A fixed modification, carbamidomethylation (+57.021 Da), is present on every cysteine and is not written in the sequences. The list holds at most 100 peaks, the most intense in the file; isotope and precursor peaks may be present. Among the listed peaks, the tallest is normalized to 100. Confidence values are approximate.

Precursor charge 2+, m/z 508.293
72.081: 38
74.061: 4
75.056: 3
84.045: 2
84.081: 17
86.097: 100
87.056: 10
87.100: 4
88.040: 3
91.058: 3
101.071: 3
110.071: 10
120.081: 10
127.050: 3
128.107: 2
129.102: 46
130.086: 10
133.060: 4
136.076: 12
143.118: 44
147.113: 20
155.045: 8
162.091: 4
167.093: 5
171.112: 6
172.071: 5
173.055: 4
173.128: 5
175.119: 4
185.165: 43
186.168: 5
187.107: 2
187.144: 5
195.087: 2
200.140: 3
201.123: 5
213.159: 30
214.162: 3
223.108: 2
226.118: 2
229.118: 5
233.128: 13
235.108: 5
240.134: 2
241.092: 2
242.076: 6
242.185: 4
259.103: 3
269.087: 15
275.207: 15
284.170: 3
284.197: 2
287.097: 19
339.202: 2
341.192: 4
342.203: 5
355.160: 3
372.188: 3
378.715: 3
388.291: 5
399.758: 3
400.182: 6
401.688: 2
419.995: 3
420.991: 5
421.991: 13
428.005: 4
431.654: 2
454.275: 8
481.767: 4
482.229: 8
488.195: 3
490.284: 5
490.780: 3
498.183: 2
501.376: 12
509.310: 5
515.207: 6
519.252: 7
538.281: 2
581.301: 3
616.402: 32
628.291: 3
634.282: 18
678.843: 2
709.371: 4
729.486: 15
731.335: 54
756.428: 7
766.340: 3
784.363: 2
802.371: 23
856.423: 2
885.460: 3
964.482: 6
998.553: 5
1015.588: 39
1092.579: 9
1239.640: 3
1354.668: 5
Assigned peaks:
147.113  y1 +K
275.207  y2 +K
388.291  y3 +L
501.376  y4 +L
616.402  y5 +D
729.486  y6 +I
173.055  b2 +(+27.99)-SG
287.097  b3 +N
400.182  b4 +I
515.207  b5 +D
628.291  b6 +L
129.102  y1-H2O
130.086  y1-NH3
155.045  b2-H2O
269.087  b3-H2O
498.183  b5-NH3
88.040  a1
259.103  a3
372.188  a4
342.203  IDL internal
84.081  imm(K-NH3)
86.097  imm(L/I)
87.056  imm(N)
87.100  imm(L/I) isotope
Proposed sequence: (+27.99)-SGNIDLLKK
How sure: low, 50%
Other candidates: S(+27.99)GNIDLLKK (very low, 35%)
Source protein: Ankyrin (Fjoh_4067, A5FCJ6)
Location: 204-212
Precursor neutral mass: 1014.571 Da

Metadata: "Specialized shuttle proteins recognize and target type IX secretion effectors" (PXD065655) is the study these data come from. Sample from Flavobacterium johnsoniae. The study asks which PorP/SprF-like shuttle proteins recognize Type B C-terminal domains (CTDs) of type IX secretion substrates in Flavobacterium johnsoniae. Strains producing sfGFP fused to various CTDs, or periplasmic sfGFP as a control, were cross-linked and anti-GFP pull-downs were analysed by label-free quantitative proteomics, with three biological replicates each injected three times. Experimental condition: strain: CJ1827 (streptomycin-resistant derivative of ATCC 17061); material: cell lysate; medium: Casitone Yeast Extract (CYE); extract: anti-GFP co-immunoprecipitation after DSSO cross-linking. Protein cleavage by trypsin. Acquisition was done on Q Exactive Plus. Multiply charged fragments may be listed at their singly charged m/z, since the data were charge-deconvoluted.